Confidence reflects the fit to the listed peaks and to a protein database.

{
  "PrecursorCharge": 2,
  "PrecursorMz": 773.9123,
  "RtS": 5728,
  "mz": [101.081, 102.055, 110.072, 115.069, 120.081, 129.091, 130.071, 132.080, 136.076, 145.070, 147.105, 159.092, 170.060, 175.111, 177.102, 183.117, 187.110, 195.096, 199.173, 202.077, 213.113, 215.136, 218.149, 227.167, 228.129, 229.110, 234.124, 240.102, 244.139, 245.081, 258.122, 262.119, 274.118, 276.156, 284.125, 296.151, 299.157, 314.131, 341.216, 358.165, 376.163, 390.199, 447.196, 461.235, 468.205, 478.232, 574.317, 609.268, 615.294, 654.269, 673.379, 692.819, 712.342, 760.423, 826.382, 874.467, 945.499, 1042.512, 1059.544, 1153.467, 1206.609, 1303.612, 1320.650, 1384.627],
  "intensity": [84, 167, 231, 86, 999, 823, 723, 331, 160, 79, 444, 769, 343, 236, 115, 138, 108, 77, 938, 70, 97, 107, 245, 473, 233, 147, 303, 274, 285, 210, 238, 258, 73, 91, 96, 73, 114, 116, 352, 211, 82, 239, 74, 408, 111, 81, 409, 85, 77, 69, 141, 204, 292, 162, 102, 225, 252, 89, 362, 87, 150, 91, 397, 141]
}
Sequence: IINFNANSVLANEK (almost certain)
Mods: none
Formula: C68H111N19O22
Intensity explained: 30%
Bonds covered: 10 of 13
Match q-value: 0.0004
Residues whose order the peaks leave open: S8-V9, E13-K14
Fragment matches:
102.055  imm. E
120.081  imm. F
276.156  y2+
341.216  b3+
376.163  internal NFN
390.199  y3+
447.196  internal NFNA
461.235  y4+
574.317  y5+
760.423  y7+
874.467  y8+
945.499  y9+
1042.512  y10-NH3+
1059.544  y10+
1206.609  y11+
1303.612  y12-NH3+
1320.650  y12+

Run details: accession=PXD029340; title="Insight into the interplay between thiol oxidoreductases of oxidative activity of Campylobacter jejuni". The sample was sourced from Campylobacter jejuni subsp. jejuni 81116. Periplasmic extracts (TSE osmotic shock), TCA precipitation, TCEP reduction, MMTS blocking, trypsin digestion, Oasis SPE; nanoAcquity UPLC BEH C18 (160 min ACN gradient) coupled to Q Exactive; pooled samples also measured in three m/z ranges. Sample conditions: strain: 81116; genome: CP000814; material: cells; extract: periplasmic proteins (osmotic shock, TCA precipitation); medium: BHI with 5% fetal bovine serum; time: 16-18 h; setting: microaerobic, 37 °C. Proteins were subjected to digestion with trypsin. Recorded on Q Exactive.